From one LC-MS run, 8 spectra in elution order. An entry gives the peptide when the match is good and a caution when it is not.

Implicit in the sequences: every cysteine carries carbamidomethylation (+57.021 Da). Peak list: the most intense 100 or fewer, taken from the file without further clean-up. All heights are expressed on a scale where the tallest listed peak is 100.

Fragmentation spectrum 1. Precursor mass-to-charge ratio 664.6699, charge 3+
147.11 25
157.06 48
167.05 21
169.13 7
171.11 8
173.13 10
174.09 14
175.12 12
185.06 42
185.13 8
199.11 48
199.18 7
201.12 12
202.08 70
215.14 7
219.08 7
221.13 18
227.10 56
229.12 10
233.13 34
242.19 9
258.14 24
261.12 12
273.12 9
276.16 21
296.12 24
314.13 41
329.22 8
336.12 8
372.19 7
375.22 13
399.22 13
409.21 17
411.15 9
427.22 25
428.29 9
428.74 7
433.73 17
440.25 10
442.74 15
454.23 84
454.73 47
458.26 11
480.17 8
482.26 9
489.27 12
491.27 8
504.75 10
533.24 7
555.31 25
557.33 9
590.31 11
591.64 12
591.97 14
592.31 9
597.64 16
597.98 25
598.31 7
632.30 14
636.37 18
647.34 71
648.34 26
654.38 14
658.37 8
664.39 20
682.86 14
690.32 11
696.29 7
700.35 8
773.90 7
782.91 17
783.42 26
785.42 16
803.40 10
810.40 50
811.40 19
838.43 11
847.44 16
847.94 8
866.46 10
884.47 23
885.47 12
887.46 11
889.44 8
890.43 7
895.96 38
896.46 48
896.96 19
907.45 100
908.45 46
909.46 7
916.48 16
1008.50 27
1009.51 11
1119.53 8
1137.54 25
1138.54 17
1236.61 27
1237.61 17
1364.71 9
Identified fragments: 147.11 -> y1; 276.16 -> y2; 375.22 -> y3; 489.27 -> y4; 590.31 -> y5; 647.34 -> y6; 810.40 -> y7; 907.45 -> y8; 454.23 -> y8^2; 1008.50 -> y9; 504.75 -> y9^2; 1137.54 -> y10; 1236.61 -> y11; 1364.71 -> y12; 682.86 -> y12^2; 782.91 -> y14^2; 847.44 -> y15^2; 895.96 -> y16^2; 597.64 -> y16^3; 202.08 -> b2; 258.14 -> y2-H2O; 889.44 -> y8-H2O; 1119.53 -> y10-H2O; 773.90 -> y14-H2O^2; 887.46 -> y16-NH3^2; 185.06 -> b2-NH3; 411.15 -> b4-NH3; 838.43 -> b8-NH3; 174.09 -> a2; 171.11 -> int TP-CO; 173.13 -> int SL-CO; 199.11 -> int TP; 201.12 -> int SL; 227.10 -> int PE; 229.12 -> int VE; 233.13 -> int PY-CO; 242.19 -> int LK; 261.12 -> int PY; 273.12 -> int GTN; 296.12 -> int PES-H2O; 314.13 -> int PES; 329.22 -> int SLK; 372.19 -> int GTNV; 427.22 -> int PESL; 428.29 -> int SLKV; 458.26 -> int ESLK; 533.24 -> int PYGTN; 555.31 -> int PESLK; 632.30 -> int PYGTNV; 654.38 -> int PESLKV; 454.73 -> y8^2+i; 597.98 -> y16^3+i; 598.31 -> y16^3+2i; 648.34 -> y6+i; 783.42 -> y14^2+i; 811.40 -> y7+i; 847.94 -> y15^2+i; 896.46 -> y16^2+i; 896.96 -> y16^2+2i; 908.45 -> y8+i; 909.46 -> y8+2i; 1009.51 -> y9+i; 1138.54 -> y10+i; 1237.61 -> y11+i
Ranked matches:
1) SNPESLKVETPYGTNVEK (firm)
Error: +1.6 ppm
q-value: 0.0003
Order not fixed by the main ion series: S1-N2, S5-L6

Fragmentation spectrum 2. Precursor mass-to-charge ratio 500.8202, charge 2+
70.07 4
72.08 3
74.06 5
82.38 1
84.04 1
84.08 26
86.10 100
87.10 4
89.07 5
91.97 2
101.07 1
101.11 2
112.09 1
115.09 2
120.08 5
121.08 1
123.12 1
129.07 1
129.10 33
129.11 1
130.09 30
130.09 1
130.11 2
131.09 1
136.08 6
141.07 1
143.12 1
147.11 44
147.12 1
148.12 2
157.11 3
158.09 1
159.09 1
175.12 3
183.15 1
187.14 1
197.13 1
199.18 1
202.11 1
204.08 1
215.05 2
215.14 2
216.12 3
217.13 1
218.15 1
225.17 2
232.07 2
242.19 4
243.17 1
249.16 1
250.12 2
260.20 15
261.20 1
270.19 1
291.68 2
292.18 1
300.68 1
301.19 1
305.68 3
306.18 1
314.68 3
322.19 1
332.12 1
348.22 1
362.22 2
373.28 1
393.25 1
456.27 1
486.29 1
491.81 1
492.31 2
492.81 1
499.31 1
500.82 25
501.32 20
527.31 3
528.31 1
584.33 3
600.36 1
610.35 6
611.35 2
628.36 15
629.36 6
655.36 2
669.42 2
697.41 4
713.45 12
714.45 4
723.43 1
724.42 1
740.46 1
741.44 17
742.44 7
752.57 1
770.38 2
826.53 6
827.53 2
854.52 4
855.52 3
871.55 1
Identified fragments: 147.11 -> y1; 260.20 -> y2; 373.28 -> y3; 270.19 -> b2; 456.27 -> b3; 527.31 -> b4; 628.36 -> b5; 314.68 -> b5^2; 741.44 -> b6; 854.52 -> b7; 129.10 -> y1-H2O; 130.09 -> y1-NH3; 242.19 -> y2-H2O; 243.17 -> y2-NH3; 610.35 -> b5-H2O; 305.68 -> b5-H2O^2; 723.43 -> b6-H2O; 724.42 -> b6-NH3; 362.22 -> b6-H2O^2; 499.31 -> a4; 600.36 -> a5; 713.45 -> a6; 826.53 -> a7; 491.81 -> precursor-H2O^2; 500.82 -> precursor^2; 187.14 -> int TI-CO; 197.13 -> int TI-H2O; 215.14 -> int TI; 74.06 -> imm. T; 84.08 -> imm. K-NH3; 86.10 -> imm. L/I; 101.11 -> imm. K; 112.09 -> imm. R-NH3; 159.09 -> imm. W; 87.10 -> imm. L/I+i; 131.09 -> y1-NH3+i; 148.12 -> y1+i; 261.20 -> y2+i; 306.18 -> b5-H2O^2+i; 501.32 -> precursor^2+i; 528.31 -> b4+i; 611.35 -> b5-H2O+i; 629.36 -> b5+i; 714.45 -> a6+i; 742.44 -> b6+i; 827.53 -> a7+i; 855.52 -> b7+i
Ranked matches:
1) RLWATILK (good)
Error: +2.9 ppm
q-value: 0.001
Protein match: Methylmalonyl-CoA mutase (Dia5BBH33_14380, A0A8D4UV13)
Location: 294-301
Order not fixed by the main ion series: R1-L2

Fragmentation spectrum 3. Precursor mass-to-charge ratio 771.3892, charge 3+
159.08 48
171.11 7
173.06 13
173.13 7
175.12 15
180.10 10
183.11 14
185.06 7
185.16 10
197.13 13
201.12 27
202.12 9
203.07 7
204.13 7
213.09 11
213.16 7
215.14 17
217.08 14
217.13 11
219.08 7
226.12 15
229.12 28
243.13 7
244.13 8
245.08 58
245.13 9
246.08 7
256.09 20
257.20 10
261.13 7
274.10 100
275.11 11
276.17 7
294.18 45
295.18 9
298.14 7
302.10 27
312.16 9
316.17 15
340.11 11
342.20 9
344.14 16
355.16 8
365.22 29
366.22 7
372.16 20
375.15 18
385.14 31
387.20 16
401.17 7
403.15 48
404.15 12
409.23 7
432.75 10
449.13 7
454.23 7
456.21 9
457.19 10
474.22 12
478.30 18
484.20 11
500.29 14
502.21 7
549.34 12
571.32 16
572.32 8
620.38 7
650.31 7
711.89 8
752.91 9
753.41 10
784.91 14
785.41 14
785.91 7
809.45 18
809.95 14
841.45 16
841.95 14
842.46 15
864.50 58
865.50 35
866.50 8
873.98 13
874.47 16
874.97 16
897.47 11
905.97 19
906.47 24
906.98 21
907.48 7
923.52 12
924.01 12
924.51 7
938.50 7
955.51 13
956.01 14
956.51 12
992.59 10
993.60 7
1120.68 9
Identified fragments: 294.18 -> y2; 365.22 -> y3; 183.11 -> y3^2; 478.30 -> y4; 549.34 -> y5; 620.38 -> y6; 864.50 -> y8; 432.75 -> y8^2; 992.59 -> y9; 1120.68 -> y10; 784.91 -> y14^2; 841.45 -> y15^2; 905.97 -> y16^2; 955.51 -> y17^2; 159.08 -> b2; 274.10 -> b3; 403.15 -> b4; 502.21 -> b5; 276.17 -> y2-H2O; 752.91 -> y14-CH4SO^2; 809.45 -> y15-CH4SO^2; 873.98 -> y16-CH4SO^2; 256.09 -> b3-H2O; 385.14 -> b4-H2O; 484.20 -> b5-H2O; 375.15 -> a4; 474.22 -> a5; 173.06 -> int GD; 201.12 -> int EV-CO; 215.14 -> int EL-CO; 217.08 -> int DE-CO; 217.13 -> int PF-CO; 219.08 -> int M[Oxidation]A; 229.12 -> int EV; 243.13 -> int EL; 244.13 -> int DK; 245.08 -> int DE; 245.13 -> int PF; 257.20 -> int KK; 261.13 -> int LM[Oxidation]; 302.10 -> int GDE; 316.17 -> int PFA; 342.20 -> int VEL; 344.14 -> int DEV; 387.20 -> int PFAA; 401.17 -> int GDEV; 449.13 -> int M[Oxidation]ADD; 500.29 -> int PFAAL; 571.32 -> int PFAALA; 246.08 -> int DE+i; 275.11 -> b3+i; 295.18 -> y2+i; 366.22 -> y3+i; 404.15 -> b4+i; 572.32 -> int PFAALA+i; 753.41 -> y14-CH4SO^2+i; 785.41 -> y14^2+i; 785.91 -> y14^2+2i; 809.95 -> y15-CH4SO^2+i; 841.95 -> y15^2+i; 842.46 -> y15^2+2i; 865.50 -> y8+i; 866.50 -> y8+2i; 874.47 -> y16-CH4SO^2+i; 874.97 -> y16-CH4SO^2+2i; 906.47 -> y16^2+i; 906.98 -> y16^2+2i; 907.48 -> y16^2+3i; 956.01 -> y17^2+i; 956.51 -> y17^2+2i; 993.60 -> y9+i
Ranked matches:
1) TGDEVELM[Oxidation]ADDKKPFAALAFK (firm)
Error: +2.2 ppm
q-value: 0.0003
Order not fixed by the main ion series: T1-G2, M8-D11, P14-F15, F20-K21

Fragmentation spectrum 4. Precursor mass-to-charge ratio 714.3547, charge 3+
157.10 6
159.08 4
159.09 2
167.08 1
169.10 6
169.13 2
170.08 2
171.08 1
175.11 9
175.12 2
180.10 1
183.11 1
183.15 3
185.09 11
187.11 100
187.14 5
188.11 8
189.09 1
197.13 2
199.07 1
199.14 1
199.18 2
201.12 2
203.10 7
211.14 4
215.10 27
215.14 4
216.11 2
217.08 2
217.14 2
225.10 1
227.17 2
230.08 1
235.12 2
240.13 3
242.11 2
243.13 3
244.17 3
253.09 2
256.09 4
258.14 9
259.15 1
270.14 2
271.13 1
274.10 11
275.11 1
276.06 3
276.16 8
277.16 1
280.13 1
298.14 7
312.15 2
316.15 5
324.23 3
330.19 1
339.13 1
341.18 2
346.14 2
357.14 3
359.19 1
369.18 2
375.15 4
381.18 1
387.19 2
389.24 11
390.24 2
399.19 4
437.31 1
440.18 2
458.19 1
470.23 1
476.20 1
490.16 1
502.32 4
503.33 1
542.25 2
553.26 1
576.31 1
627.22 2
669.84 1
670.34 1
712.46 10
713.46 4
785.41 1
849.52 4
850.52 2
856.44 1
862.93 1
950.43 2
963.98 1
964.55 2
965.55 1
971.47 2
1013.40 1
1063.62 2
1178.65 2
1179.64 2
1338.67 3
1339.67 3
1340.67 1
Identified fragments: 276.16 -> y2; 389.24 -> y3; 502.32 -> y4; 712.46 -> y6; 849.52 -> y7; 964.55 -> y8; 1063.62 -> y9; 1178.65 -> y10; 1338.67 -> y11; 669.84 -> y11^2; 862.93 -> y15^2; 963.98 -> y17^2; 215.10 -> b2; 316.15 -> b3; 258.14 -> y2-H2O; 298.14 -> b3-H2O; 399.19 -> b4-H2O; 187.11 -> a2; 159.08 -> int TG; 175.11 -> int TT-CO; 183.11 -> int VT-H2O; 183.15 -> int PI-CO; 185.09 -> int TT-H2O; 187.14 -> int TL-CO; 189.09 -> int DT-CO; 197.13 -> int TL-H2O; 199.07 -> int DT-H2O; 199.18 -> int II-CO; 201.12 -> int VT; 203.10 -> int TT; 211.14 -> int PI; 215.14 -> int TL; 217.08 -> int DT; 225.10 -> int DH-CO; 227.17 -> int II; 235.12 -> int HP; 243.13 -> int LE; 253.09 -> int DH; 256.09 -> int TGD-H2O; 274.10 -> int TGD; 276.06 -> int CD; 324.23 -> int PII; 359.19 -> int VTTG; 375.15 -> int TTGD; 387.19 -> int GDTL; 437.31 -> int PIIL; 490.16 -> int CDVD; 188.11 -> a2+i; 216.11 -> b2+i; 259.15 -> y2-H2O+i; 275.11 -> int TGD+i; 277.16 -> y2+i; 390.24 -> y3+i; 503.33 -> y4+i; 670.34 -> y11^2+i; 713.46 -> y6+i; 850.52 -> y7+i; 965.55 -> y8+i; 1179.64 -> y10+i; 1339.67 -> y11+i; 1340.67 -> y11+2i
Ranked matches:
1) DVTTGDTLCDVDHPIILEK (firm)
Error: +3.0 ppm
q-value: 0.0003
Protein match: Elongation factor G (fusA, A0A8D5A2A3)
Location: 380-398
Order not fixed by the main ion series: D1-V2, G5-L8, P14-I15, E18-K19

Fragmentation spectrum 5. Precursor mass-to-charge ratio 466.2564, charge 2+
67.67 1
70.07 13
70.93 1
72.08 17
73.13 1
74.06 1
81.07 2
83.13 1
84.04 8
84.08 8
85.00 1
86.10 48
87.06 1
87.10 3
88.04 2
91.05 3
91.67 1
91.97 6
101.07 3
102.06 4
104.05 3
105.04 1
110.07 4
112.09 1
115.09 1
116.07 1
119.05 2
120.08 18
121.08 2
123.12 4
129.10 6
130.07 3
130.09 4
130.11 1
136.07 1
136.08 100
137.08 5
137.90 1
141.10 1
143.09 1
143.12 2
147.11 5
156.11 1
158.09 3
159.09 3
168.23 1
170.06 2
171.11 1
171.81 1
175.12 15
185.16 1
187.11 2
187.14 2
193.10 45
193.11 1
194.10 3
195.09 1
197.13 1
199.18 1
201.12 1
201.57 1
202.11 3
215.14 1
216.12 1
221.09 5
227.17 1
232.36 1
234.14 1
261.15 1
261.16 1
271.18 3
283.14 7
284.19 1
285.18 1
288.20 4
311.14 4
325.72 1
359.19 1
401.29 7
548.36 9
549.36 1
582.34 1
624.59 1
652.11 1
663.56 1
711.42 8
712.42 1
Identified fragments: 175.12 -> y1; 288.20 -> y2; 401.29 -> y3; 548.36 -> y4; 711.42 -> y5; 221.09 -> b2; 158.09 -> y1-NH3; 271.18 -> y2-NH3; 193.10 -> a2; 199.18 -> int LL-CO; 227.17 -> int LL; 261.16 -> int FL; 283.14 -> int YF-CO; 311.14 -> int YF; 86.10 -> imm. L/I; 112.09 -> imm. R-NH3; 120.08 -> imm. F; 136.08 -> imm. Y; 87.10 -> imm. L/I+i; 121.08 -> imm. F+i; 137.08 -> imm. Y+i; 194.10 -> a2+i; 549.36 -> y4+i; 712.42 -> y5+i
Ranked matches:
1) GYYFLLR (firm)
Error: +2.0 ppm
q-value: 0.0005
Order not fixed by the main ion series: G1-Y2

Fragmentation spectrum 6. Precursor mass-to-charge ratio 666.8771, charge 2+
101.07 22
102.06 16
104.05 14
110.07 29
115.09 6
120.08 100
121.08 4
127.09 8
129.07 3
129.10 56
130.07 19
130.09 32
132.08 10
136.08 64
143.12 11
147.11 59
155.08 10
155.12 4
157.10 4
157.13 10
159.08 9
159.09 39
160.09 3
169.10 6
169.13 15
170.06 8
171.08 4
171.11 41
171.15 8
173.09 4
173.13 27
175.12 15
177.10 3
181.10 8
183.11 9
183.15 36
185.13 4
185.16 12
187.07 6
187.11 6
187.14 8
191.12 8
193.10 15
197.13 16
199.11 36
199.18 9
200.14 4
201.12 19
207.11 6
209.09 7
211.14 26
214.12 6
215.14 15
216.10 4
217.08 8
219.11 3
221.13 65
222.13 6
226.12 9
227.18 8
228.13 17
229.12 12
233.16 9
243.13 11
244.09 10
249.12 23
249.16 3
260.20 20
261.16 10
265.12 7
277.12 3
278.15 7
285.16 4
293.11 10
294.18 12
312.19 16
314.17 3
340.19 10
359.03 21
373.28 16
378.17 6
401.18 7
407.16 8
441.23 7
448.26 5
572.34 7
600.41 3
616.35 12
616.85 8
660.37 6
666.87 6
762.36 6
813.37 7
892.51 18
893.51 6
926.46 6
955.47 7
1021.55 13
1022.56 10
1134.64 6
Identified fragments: 147.11 -> y1; 260.20 -> y2; 373.28 -> y3; 600.41 -> y5; 892.51 -> y7; 1021.55 -> y8; 1134.64 -> y9; 616.35 -> y10^2; 199.11 -> b2; 312.19 -> b3; 441.23 -> b4; 129.10 -> y1-H2O; 130.09 -> y1-NH3; 181.10 -> b2-H2O; 294.18 -> b3-H2O; 171.11 -> a2; 666.87 -> precursor^2; 340.19 -> int PIE; 407.16 -> int YEN; 102.06 -> imm. E; 136.08 -> imm. Y; 616.85 -> y10^2+i; 893.51 -> y7+i; 1022.56 -> y8+i
Ranked matches:
1) TPIEYENILIK (tentative)
2) TPLEYENILIK (tentative)

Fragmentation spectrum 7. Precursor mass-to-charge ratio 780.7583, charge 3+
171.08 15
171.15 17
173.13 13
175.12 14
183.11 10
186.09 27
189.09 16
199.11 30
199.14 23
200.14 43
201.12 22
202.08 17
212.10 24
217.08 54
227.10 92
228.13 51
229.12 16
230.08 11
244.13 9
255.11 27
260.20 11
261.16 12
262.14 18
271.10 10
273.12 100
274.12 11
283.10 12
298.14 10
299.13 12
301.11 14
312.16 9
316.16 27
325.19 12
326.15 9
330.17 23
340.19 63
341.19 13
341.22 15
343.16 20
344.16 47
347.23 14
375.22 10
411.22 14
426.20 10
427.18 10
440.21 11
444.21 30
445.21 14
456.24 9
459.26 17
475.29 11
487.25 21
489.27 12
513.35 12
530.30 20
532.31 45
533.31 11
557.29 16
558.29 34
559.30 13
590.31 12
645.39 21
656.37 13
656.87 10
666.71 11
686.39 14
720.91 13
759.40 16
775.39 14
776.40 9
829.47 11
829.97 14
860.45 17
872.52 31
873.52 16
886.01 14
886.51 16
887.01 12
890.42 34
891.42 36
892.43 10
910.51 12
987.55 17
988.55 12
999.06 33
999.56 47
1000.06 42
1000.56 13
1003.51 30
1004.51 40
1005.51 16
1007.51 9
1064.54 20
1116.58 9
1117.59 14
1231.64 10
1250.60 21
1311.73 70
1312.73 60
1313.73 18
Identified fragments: 260.20 -> y2; 347.23 -> y3; 475.29 -> y5; 532.31 -> y6; 645.39 -> y7; 872.52 -> y10; 987.55 -> y11; 1311.73 -> y14; 656.37 -> y14^2; 829.47 -> y17^2; 886.01 -> y18^2; 999.06 -> y20^2; 273.12 -> b3; 344.16 -> b4; 201.12 -> y4-NH3^2; 255.11 -> b3-H2O; 326.15 -> b4-H2O; 316.16 -> a4; 186.09 -> int GGA; 228.13 -> int GGL; 230.08 -> int DGG; 298.14 -> int APE; 325.19 -> int PNI; 340.19 -> int PEL; 341.22 -> int GGLI; 343.16 -> int NID; 411.22 -> int APEL; 440.21 -> int PNID; 487.25 -> int PELF; 558.29 -> int PELFA; 686.39 -> int PELFAK; 274.12 -> b3+i; 341.19 -> int PEL+i; 533.31 -> y6+i; 559.30 -> int PELFA+i; 656.87 -> y14^2+i; 829.97 -> y17^2+i; 873.52 -> y10+i; 886.51 -> y18^2+i; 887.01 -> y18^2+2i; 988.55 -> y11+i; 999.56 -> y20^2+i; 1000.06 -> y20^2+2i; 1000.56 -> y20^2+3i; 1312.73 -> y14+i; 1313.73 -> y14+2i
Ranked matches:
1) ASNAPELFAKPNIDGGLIGGASLK (firm)
Error: +1.9 ppm
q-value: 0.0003
Order not fixed by the main ion series: A1-N3, P5-E6, F8-K10, P11-I13, G15-L17, G20-A21, L23-K24

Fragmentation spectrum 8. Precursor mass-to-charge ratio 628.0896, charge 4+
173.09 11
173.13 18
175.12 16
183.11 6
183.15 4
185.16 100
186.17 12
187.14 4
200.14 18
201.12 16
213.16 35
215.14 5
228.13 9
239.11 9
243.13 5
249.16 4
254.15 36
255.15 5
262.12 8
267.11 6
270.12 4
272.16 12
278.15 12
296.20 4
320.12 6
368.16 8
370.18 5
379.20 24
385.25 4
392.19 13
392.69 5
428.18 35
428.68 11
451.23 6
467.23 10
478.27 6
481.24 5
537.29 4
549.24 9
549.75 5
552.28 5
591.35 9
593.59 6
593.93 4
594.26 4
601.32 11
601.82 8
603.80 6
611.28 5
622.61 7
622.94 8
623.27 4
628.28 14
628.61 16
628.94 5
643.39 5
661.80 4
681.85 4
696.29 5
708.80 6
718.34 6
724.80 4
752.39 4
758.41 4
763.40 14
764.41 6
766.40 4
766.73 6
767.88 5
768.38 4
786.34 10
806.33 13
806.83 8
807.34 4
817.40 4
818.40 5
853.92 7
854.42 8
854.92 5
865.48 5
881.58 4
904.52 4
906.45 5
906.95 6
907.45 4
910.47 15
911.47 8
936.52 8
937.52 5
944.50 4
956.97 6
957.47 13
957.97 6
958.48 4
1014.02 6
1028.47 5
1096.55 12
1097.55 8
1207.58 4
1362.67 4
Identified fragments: 278.15 -> y2; 379.20 -> y3; 478.27 -> y4; 591.35 -> y5; 763.40 -> y7; 910.47 -> y8; 1096.55 -> y9; 906.45 -> y15^2; 956.97 -> y16^2; 766.40 -> y20^3; 213.16 -> b2; 385.25 -> b4; 1207.58 -> y10-NH3; 603.80 -> y10-H2O^2; 185.16 -> a2; 254.15 -> int VAT-H2O; 272.16 -> int VAT; 320.12 -> int FGD; 368.16 -> int THE; 451.23 -> int HELA; 481.24 -> int ITHE; 186.17 -> a2+i; 255.15 -> int VAT-H2O+i; 764.41 -> y7+i; 766.73 -> y20^3+i; 906.95 -> y15^2+i; 907.45 -> y15^2+2i; 911.47 -> y8+i; 957.47 -> y16^2+i; 957.97 -> y16^2+2i; 958.48 -> y16^2+3i; 1097.55 -> y9+i
Ranked matches:
1) LVATVITHELAHQWFGDLVTMK (firm)
Error: +3.7 ppm
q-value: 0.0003
Order not fixed by the main ion series: L1-V2, A3-T4, V5-I6, H8-Q13, G16-D17, M21-K22

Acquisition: enzyme=trypsin. Tandem mass spectra were obtained on Q Exactive by means of HCD fragmentation.